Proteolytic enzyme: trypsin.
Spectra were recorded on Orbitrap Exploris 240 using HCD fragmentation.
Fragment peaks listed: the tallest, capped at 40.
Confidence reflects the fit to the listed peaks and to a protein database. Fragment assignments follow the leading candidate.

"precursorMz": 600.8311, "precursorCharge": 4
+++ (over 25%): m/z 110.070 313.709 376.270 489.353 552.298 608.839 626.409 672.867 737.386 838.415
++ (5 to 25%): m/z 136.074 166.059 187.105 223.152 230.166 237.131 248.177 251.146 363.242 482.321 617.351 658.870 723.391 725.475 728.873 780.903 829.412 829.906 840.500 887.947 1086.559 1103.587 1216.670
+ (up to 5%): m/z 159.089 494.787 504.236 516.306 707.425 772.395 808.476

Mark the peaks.
110.070: imm(H)
136.074: imm(Y)
223.152: internal-HL-CO
230.166: tag ion
237.131: internal-VH
251.146: internal-HL
313.709: y3++
363.242: y4++
376.270: y1+
482.321: b2-NH3+
489.353: y2+
494.787: b6++
552.298: b7++
608.839: b8++
626.409: y3+
672.867: b9++
707.425: b4-NH3+
725.475: y4+
728.873: b10-NH3++
737.386: b10++
772.395: b11-NH3++
780.903: b11++
808.476: b5-NH3+
829.412: b12-H2O++
829.906: b12-NH3++
838.415: b12++
840.500: y5+
887.947: b13++
1086.559: b7-NH3+
1103.587: b7+
1216.670: b8+

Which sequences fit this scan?
[TMT6plex]-LRPQTYDLQESN[Deamidated]VHLK[TMT6plex]
Confidence: confident, 99%

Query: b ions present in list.
b6, b7, b8, b9, b10, b11, b12 and b13.